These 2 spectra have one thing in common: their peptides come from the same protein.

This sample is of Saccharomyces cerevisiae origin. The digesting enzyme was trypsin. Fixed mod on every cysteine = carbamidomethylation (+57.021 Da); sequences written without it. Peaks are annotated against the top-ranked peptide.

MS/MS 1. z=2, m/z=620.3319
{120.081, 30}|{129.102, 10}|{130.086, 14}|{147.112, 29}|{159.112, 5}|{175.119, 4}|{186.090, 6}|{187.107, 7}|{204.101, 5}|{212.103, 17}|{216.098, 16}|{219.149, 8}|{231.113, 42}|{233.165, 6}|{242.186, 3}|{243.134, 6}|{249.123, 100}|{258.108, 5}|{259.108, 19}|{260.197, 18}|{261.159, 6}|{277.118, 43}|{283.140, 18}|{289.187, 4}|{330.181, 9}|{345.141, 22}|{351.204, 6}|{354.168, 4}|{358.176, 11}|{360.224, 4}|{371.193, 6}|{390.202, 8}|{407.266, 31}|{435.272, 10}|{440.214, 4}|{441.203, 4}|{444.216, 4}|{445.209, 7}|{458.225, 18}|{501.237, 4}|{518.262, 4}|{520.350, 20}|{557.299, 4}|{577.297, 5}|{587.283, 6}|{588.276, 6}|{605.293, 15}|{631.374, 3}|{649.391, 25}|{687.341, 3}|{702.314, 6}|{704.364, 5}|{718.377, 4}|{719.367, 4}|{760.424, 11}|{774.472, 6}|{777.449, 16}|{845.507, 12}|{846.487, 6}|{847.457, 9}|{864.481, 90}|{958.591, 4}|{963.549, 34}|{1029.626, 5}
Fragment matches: 147.112 = y1 | 260.197 = y2 | 407.266 = y3 | 520.350 = y4 | 649.391 = y5 | 777.449 = y6 | 864.481 = y7 | 963.549 = y8 | 277.118 = b2 | 129.102 = y1-18 | 130.086 = y1-17 | 242.186 = y2-18 | 760.424 = y6-17 | 847.457 = y7-17 | 259.108 = b2-18 | 358.176 = b3-18 | 445.209 = b4-18 | 702.314 = b6-18 | 249.123 = a2 | 159.112 = internal VS-28 | 187.107 = internal VS | 216.098 = internal SQ | 233.165 = internal LF-28 | 243.134 = internal EL | 258.108 = internal QE | 261.159 = internal LF | 345.141 = internal SQE | 371.193 = internal QEL | 390.202 = internal ELF | 458.225 = internal SQEL | 518.262 = internal QELF | 120.081 = imm(F)
Proposed peptides:
* EFVSQELFIK 99%

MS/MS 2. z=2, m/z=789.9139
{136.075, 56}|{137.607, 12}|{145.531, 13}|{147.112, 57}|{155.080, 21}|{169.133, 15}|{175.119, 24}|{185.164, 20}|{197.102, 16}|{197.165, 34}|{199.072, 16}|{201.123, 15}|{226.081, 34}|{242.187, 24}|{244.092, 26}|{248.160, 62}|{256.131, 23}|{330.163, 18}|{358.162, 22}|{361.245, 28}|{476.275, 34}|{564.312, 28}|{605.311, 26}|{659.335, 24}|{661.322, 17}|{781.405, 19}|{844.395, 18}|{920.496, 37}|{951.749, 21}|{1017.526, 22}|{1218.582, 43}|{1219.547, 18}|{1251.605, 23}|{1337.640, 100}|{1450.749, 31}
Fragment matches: 147.112 = y1 | 248.160 = y2 | 361.245 = y3 | 476.275 = y4 | 605.311 = y5 | 920.496 = y8 | 1337.640 = y12 | 1450.749 = y13 | 242.187 = b2 | 659.335 = b6 | 1218.582 = b11 | 844.395 = b8-17 | 781.405 = prec-17^2 | 201.123 = internal IS | 330.163 = internal DLT | 358.162 = internal LED
Proposed peptides:
* KISNTDTTLEDLTK 99%

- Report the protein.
  eIF-2-alpha kinase activator GCN1 (GCN1, P33892).